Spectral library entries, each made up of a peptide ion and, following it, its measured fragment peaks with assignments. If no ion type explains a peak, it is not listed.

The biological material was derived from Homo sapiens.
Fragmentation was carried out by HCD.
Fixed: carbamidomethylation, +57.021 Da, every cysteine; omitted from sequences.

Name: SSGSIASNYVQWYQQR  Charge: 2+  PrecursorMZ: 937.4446
175.072 22 b2
175.119 22 y1
214.083 19 b3-H2O
232.097 13 b3
301.114 99 b4-H2O
303.176 14 y2
319.126 48 b4
431.236 59 y3
594.299 66 y4
780.376 93 y5
908.441 100 y6
1007.497 77 y7
1170.557 17 y8
1371.622 80 y10
1442.661 76 y11
Conf.: 0.99